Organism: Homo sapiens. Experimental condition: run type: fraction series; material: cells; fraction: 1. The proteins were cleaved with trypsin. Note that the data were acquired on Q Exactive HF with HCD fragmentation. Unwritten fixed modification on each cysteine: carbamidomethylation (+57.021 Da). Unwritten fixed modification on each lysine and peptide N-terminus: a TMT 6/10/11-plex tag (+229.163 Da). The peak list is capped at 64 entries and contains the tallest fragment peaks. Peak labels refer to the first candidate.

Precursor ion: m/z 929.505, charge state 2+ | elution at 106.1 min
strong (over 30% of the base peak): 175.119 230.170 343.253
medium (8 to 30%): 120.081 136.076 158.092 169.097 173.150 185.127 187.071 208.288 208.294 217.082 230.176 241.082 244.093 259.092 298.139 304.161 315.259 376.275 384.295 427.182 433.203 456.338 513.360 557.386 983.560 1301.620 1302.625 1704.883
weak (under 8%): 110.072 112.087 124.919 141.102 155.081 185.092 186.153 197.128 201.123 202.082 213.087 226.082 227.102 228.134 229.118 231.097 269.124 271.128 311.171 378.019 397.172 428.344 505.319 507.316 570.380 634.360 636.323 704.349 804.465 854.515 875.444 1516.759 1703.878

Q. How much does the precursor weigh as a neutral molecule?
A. Mass (neutral) 1856.995 Da, computed as (m/z − 1.00728) × 2.

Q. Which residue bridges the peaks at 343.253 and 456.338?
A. It works out to 113.085, which fits leucine or isoleucine (L/I) (residue mass 113.084).

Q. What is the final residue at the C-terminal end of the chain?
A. Arginine, written R.

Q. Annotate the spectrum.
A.
mz,ion
112.087,imm. R-NH3
158.092,y1-NH3
175.119,y1
230.170,tag ion
298.139,PAE internal
304.161,y2
315.259,a1
343.253,b1
427.182,PAEE internal
428.344,a2
433.203,y3
456.338,b2
557.386,b3
854.515,b6
875.444,y7
983.560,b7
1301.620,y11
1302.625,y11+i

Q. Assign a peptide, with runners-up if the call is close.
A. LLTPAEEVLTEEER [almost certain]

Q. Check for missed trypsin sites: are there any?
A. Missed sites: 0.

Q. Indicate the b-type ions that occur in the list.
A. b1, b2, b3, b6 and b7.